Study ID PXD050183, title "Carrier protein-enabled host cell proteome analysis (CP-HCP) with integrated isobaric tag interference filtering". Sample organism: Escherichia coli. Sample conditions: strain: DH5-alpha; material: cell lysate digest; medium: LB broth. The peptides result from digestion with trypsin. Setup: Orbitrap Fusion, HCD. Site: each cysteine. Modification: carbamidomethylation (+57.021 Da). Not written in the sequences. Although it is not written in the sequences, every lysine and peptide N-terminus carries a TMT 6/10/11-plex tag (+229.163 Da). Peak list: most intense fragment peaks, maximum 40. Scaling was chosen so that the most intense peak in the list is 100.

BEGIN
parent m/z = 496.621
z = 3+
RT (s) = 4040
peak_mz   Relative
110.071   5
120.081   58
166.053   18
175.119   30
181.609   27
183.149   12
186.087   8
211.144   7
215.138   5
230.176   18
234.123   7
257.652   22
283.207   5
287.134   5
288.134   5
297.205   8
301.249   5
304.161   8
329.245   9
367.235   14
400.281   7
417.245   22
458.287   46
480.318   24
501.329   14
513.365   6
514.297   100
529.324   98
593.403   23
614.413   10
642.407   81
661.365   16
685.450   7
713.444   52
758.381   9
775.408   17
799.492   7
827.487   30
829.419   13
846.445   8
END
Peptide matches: {"VEALANFPIER": 0.99}
Modifications: only the fixed ones
Formula: C65[13C]4H111N16[15N]O19
Monoisotopic mass: 1486.8347 Da
Intensity explained: 58%
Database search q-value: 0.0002
From protein: Fumarate reductase iron-sulfur subunit (frdB, P0AC49)
Position in protein: 91-101
Neutral mass: 1486.841 Da
Residues the ladder does not order: V1-L4
Fragment matches:
- imm(F), 120.081
- y1, 175.119
- internal PI-CO, 183.149
- internal AN, 186.087
- internal PI, 211.144
- y4^2, 257.652
- y2-NH3, 287.134
- y2, 304.161
- y3, 417.245
- y4, 514.297
- b4, 642.407
- y5, 661.365
- b5, 713.444
- y6-NH3, 758.381
- y6, 775.408
- b6, 827.487
- y7-NH3, 829.419
- y7, 846.445